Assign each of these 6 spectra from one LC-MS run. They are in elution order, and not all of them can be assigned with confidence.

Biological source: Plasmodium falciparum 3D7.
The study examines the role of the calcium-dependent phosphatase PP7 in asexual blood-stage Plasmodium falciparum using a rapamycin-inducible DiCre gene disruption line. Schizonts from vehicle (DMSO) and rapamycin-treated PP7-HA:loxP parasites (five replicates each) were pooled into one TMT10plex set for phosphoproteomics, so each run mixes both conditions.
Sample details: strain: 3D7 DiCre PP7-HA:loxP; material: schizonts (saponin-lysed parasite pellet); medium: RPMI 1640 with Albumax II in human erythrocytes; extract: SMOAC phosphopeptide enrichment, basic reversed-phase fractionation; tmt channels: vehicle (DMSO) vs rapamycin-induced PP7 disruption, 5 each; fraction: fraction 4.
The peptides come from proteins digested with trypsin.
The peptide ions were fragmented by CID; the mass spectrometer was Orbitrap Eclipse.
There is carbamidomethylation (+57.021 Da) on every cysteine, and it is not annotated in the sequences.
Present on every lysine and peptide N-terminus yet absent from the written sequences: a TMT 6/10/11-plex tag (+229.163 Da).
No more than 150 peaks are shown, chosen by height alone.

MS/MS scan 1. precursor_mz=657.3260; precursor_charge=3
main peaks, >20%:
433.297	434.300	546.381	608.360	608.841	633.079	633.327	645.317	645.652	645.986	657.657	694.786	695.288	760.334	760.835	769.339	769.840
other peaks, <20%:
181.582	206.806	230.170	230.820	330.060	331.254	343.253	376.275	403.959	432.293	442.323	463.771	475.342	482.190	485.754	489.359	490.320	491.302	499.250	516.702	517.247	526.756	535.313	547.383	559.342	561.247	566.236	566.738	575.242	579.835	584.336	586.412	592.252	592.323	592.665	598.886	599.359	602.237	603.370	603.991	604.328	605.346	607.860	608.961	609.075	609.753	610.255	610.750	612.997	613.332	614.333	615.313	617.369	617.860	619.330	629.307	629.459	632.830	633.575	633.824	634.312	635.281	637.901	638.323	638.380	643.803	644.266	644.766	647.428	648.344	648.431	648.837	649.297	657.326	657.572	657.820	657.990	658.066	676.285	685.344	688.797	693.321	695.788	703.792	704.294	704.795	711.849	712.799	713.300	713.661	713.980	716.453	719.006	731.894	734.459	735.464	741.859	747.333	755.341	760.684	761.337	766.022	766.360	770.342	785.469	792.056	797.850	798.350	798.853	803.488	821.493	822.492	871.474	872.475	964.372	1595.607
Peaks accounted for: y1+ (376.275); y2+ (433.297); y3+ (546.381); y4+ (647.428); y5+ (734.459); y6+ (821.493); b8++ (575.242); b11++ (712.799); b12++ (769.339); b13++ (797.850); y5-H2O+ (716.453); y6-H2O+ (803.488); b7-H2O++ (516.702); b8-H2O++ (566.236); b9-H2O++ (609.753); b11-H2O++ (703.792); b12-H2O++ (760.334); precursor+++ (657.326); cleaved tag (230.170); y2+ M+1 (434.300); y3+ M+1 (547.383); b8-H2O++ M+1 (566.738); b9-H2O++ M+1 (610.255); y4+ M+1 (648.431); precursor+++ M+1 (657.657); precursor+++ M+2 (657.990); b11-H2O++ M+1 (704.294); b11-H2O++ M+2 (704.795); y5+ M+1 (735.464); b12-H2O++ M+1 (760.835); b12-H2O++ M+2 (761.337); b12++ M+1 (769.840); b12++ M+2 (770.342); y6+ M+1 (822.492)
Rank 1: GSHNEES(ph)VSSTLGK [70%]; alternatively GS(ph)HNEESVSSTLGK [15%]
Protein: nicotinate phosphoribosyltransferase (PF3D7_0629100, C6KTC6); Position in protein: 10-23; Species: Plasmodium falciparum

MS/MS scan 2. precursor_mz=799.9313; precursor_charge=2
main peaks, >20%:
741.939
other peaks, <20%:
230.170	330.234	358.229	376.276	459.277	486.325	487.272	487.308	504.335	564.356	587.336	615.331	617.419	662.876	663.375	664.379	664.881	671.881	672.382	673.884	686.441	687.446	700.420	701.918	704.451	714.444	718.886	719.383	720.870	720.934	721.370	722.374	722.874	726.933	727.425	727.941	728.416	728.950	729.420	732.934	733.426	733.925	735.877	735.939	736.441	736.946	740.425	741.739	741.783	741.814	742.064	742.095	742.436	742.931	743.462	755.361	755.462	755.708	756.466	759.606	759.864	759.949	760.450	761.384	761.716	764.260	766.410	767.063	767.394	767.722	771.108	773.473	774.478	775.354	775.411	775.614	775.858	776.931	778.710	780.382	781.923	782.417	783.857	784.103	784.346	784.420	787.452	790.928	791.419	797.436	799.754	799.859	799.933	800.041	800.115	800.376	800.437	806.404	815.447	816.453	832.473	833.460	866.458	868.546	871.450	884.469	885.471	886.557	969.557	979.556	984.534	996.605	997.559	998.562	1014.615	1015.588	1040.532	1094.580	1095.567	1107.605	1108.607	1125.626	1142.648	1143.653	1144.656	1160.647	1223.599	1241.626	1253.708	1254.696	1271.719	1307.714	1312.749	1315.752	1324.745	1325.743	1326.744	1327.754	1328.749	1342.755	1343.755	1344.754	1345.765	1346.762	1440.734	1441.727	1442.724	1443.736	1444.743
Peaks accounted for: y1+ (376.276); y2+ (504.335); y3+ (617.419); y4+ (784.420); y5+ (871.450); y6+ (984.534); y8+ (1241.626); b1+ (358.229); b2+ (487.272); b3+ (615.331); b4+ (728.416); b5+ (815.447); b8+ (1223.599); y2-H2O+ (486.325); y2-NH3+ (487.308); y4-H3PO4+ (686.441); y4-H2O+ (766.410); y4-NH3+ (767.394); y5-H3PO4+ (773.473); y6-H3PO4+ (886.557); y7-H3PO4+ (1014.615); y7-H2O+ (1094.580); y7-NH3+ (1095.567); y8-H3PO4+ (1143.653); b5-H2O+ (797.436); b6-H3PO4+ (884.469); b7-H3PO4+ (997.559); a1+ (330.234); a2+ (459.277); a3+ (587.336); a4+ (700.420); a5+ (787.452); precursor-H2O++ (790.928); precursor-NH3++ (791.419); precursor++ (799.933); cleaved tag (230.170); y4-H3PO4+ M+1 (687.446); b4+ M+1 (729.420); y5-H3PO4+ M+1 (774.478); b5+ M+1 (816.453); b6-H3PO4+ M+1 (885.471); b7-H3PO4+ M+1 (998.562); y8-H3PO4+ M+1 (1144.656)
Rank 1: QEQLSS(ph)IQK [98%]
Molecular formula: C60[13C]8H118N15[15N]2O24P; Theoretical neutral mass: 1597.8482 Da; Share of listed intensity explained: 28%; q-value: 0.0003; Protein: At4g15545-like C-terminal domain-containing protein (PF3D7_0914400, Q8I308); Position in protein: 53-61; Species: Plasmodium falciparum

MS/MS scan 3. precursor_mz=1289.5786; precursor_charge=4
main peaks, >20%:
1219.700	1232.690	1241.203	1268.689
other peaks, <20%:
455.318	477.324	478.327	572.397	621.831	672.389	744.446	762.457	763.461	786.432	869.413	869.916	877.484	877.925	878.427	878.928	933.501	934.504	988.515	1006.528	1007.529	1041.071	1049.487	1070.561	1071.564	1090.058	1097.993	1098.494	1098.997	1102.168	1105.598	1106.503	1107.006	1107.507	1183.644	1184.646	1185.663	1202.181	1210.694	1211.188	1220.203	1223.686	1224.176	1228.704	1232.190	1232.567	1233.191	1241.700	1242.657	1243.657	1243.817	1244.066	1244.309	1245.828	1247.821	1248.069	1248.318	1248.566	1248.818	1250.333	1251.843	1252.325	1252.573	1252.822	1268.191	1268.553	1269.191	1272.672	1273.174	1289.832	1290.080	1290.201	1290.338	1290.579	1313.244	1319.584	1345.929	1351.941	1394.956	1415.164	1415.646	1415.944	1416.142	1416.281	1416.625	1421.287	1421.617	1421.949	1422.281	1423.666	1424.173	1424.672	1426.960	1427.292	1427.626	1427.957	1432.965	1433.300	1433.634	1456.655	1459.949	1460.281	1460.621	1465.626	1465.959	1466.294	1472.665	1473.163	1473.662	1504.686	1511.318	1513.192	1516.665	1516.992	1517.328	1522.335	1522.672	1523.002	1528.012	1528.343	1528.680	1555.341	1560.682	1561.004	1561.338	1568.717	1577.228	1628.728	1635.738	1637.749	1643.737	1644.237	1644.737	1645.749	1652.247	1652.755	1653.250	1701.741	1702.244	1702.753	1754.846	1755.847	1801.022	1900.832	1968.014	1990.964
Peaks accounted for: y2+ (477.324); y5+ (762.457); y6+ (877.484); y7+ (1006.528); y8+ (1105.598); y9+ (1242.657); y9++ (621.831); y22++ (1415.646); y23++ (1472.665); b4+ (672.389); b5+ (786.432); b6+ (933.501); b7+ (1070.561); b8+ (1183.644); b13+ (1754.846); b13++ (877.925); b17++ (1106.503); y5-H2O+ (744.446); y7-H2O+ (988.515); y23-H3PO4++ (1423.666); y27-H3PO4++ (1652.247); b13-NH3++ (869.413); b17-NH3++ (1097.993); b20-H2O++ (1268.553); y2+ M+1 (478.327); y5+ M+1 (763.461); b13-NH3++ M+1 (869.916); b13++ M+1 (878.427); b13++ M+2 (878.928); b6+ M+1 (934.504); y7+ M+1 (1007.529); b7+ M+1 (1071.564); b17-NH3++ M+1 (1098.494); b17-NH3++ M+2 (1098.997); b17++ M+1 (1107.006); b17++ M+2 (1107.507); b8+ M+1 (1184.646); y9+ M+1 (1243.657); y22++ M+1 (1416.142); y23-H3PO4++ M+1 (1424.173); y23-H3PO4++ M+2 (1424.672); y23++ M+1 (1473.163); y23++ M+2 (1473.662); y27-H3PO4++ M+1 (1652.755); y27-H3PO4++ M+2 (1653.250); b13+ M+1 (1755.847)
Rank 1: NTVQNFHINNNNDNNNDNNNTQQLQHNNNS(ph)DHVEDGLDTK [85%]
Molecular formula: C199[13C]8H319N68[15N]2O83P; Theoretical neutral mass: 5154.2839 Da; Share of listed intensity explained: 18%; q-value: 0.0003; Protein: Bromodomain protein, putative (PF3D7_1475600, Q8IK82); Position in protein: 377-416; Species: Plasmodium falciparum

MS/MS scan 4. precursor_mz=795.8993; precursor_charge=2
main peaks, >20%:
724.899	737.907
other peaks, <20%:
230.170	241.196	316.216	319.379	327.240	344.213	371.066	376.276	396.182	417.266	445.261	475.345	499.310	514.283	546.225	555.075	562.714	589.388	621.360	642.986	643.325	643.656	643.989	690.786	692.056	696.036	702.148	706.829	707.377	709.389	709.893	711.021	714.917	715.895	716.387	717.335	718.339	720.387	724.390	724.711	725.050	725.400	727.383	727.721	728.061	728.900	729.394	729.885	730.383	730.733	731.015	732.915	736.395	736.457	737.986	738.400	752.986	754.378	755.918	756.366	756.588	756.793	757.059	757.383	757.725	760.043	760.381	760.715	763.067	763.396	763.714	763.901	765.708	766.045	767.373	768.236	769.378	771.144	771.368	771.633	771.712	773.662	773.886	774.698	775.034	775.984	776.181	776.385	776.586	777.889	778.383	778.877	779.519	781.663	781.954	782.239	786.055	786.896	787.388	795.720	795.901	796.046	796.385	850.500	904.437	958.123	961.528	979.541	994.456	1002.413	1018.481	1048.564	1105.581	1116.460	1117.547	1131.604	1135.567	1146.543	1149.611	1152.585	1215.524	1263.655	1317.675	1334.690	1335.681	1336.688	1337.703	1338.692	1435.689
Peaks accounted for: y1+ (376.276); y2+ (475.345); y3+ (589.388); y4+ (736.457); y5+ (850.500); y6+ (979.541); y7+ (1146.543); b1+ (344.213); b2+ (445.261); b6+ (1002.413); b7+ (1116.460); b8+ (1215.524); y6-H2O+ (961.528); y7-H3PO4+ (1048.564); y8-H3PO4+ (1149.611); b3-H3PO4+ (514.283); b4-H3PO4+ (643.325); b6-H3PO4+ (904.437); b7-H3PO4+ (1018.481); b8-H3PO4+ (1117.547); a1+ (316.216); a2+ (417.266); precursor-H2O++ (786.896); precursor-NH3++ (787.388); precursor++ (795.901); cleaved tag (230.170)
Rank 1: NTS(ph)ENFNVK [99%]
Molecular formula: C60[13C]8H110N15[15N]2O24P; Theoretical neutral mass: 1589.7856 Da; Share of listed intensity explained: 20%; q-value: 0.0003; Protein: Ubiquitin carboxyl-terminal hydrolase 1, putative (PF3D7_0104300, Q8I296); Position in protein: 2764-2772; Species: Plasmodium falciparum

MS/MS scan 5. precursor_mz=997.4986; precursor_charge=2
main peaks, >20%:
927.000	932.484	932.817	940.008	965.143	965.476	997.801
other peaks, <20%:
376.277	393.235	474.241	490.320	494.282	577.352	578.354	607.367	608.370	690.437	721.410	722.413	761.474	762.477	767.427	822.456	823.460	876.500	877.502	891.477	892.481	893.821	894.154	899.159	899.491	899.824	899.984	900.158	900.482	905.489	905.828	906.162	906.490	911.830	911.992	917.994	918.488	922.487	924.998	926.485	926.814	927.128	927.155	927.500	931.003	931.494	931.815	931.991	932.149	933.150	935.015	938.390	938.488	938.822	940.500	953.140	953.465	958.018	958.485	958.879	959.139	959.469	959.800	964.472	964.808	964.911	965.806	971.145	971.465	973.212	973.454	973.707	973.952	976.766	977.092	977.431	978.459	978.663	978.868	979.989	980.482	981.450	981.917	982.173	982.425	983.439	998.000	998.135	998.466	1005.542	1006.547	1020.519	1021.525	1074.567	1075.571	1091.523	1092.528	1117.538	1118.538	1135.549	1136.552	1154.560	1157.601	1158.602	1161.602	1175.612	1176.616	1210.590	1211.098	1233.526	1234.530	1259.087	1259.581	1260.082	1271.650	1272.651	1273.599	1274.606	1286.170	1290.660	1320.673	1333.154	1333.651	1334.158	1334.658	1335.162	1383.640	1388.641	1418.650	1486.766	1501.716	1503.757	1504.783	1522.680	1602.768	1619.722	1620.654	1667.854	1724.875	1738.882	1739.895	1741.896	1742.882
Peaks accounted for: y1+ (376.277); y2+ (490.320); y3+ (577.352); y4+ (690.437); y5+ (761.474); y6+ (876.500); y7+ (1005.542); y9+ (1273.599); b1+ (393.235); b2+ (494.282); b3+ (607.367); b4+ (721.410); b5+ (822.456); b8+ (1233.526); y8-H3PO4+ (1074.567); y9-H3PO4+ (1175.612); b6-H3PO4+ (891.477); b7-H3PO4+ (1020.519); b8-H3PO4+ (1135.549); y3+ M+1 (578.354); b3+ M+1 (608.370); b4+ M+1 (722.413); y5+ M+1 (762.477); b5+ M+1 (823.460); y6+ M+1 (877.502); b6-H3PO4+ M+1 (892.481); y8-H3PO4+ M+1 (1075.571); y9-H3PO4+ M+1 (1176.616); y9+ M+1 (1274.606)
Rank 1: YTLNTS(ph)EDALSNK [85%]
Molecular formula: C77[13C]8H139N18[15N]2O32P; Theoretical neutral mass: 1992.9811 Da; Share of listed intensity explained: 8%; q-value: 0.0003; Protein: RING-type E3 ubiquitin transferase (PF3D7_1233600, Q8I586); Position in protein: 4795-4807; Species: Plasmodium falciparum

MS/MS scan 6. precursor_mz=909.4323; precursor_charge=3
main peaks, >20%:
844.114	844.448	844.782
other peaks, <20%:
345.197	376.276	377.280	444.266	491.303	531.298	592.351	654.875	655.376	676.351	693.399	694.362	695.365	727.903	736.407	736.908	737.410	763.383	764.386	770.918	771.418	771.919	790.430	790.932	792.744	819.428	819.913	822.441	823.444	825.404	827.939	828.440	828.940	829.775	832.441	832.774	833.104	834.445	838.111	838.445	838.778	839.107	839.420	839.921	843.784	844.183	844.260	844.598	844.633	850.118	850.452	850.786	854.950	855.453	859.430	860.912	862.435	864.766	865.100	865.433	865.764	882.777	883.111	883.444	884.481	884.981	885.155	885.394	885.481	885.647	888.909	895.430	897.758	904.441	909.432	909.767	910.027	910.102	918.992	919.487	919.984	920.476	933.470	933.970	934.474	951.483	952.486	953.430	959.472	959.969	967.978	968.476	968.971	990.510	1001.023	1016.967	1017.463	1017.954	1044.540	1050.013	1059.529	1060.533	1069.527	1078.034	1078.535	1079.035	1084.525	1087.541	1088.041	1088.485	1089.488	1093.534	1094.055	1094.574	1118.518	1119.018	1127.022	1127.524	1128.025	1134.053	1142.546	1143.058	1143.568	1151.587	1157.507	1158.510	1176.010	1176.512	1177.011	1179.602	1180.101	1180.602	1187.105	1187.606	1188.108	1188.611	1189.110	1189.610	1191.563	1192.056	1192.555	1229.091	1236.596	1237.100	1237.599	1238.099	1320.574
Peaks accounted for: y1+ (376.276); y2+ (491.303); y3+ (592.351); y4+ (693.399); y5+ (822.441); y6+ (951.483); y7++ (654.875); y8++ (736.407); y9++ (819.913); y11++ (933.470); y12++ (1016.967); b1+ (345.197); b2+ (444.266); b3+ (531.298); b4+ (694.362); b7+ (1088.485); b15++ (1176.010); y9-H3PO4++ (770.918); y10-H3PO4++ (827.939); y11-H3PO4++ (884.481); y12-H3PO4++ (967.978); b4-H2O+ (676.351); b5-H3PO4+ (763.383); b7-H3PO4+ (990.510); b8-H3PO4+ (1157.507); b9-H3PO4+ (1320.574); b10-H3PO4++ (839.420); b15-H3PO4++ (1127.022); precursor+++ (909.432); y1+ M+1 (377.280); y7++ M+1 (655.376); b4+ M+1 (695.365); y8++ M+1 (736.908); y8++ M+2 (737.410); b5-H3PO4+ M+1 (764.386); y9-H3PO4++ M+1 (771.418); y9-H3PO4++ M+2 (771.919); y5+ M+1 (823.444); y10-H3PO4++ M+1 (828.440); y10-H3PO4++ M+2 (828.940); b10-H3PO4++ M+1 (839.921); y11-H3PO4++ M+1 (884.981); y11-H3PO4++ M+2 (885.481); y11++ M+1 (933.970); y11++ M+2 (934.474); y6+ M+1 (952.486); y12++ M+1 (1017.463); b7+ M+1 (1089.488); b15-H3PO4++ M+1 (1127.524); b15-H3PO4++ M+2 (1128.025); b8-H3PO4+ M+1 (1158.510); b15++ M+1 (1176.512); b15++ M+2 (1177.011)
Rank 1: DVSYS(ph)INS(ph)YKEETTDK [80%]; alternatively DVS(ph)YSINS(ph)YKEETTDK [10%]
Protein: Uncharacterized protein (PF3D7_1122500, Q8IIE1); Position in protein: 1383-1398; Species: Plasmodium falciparum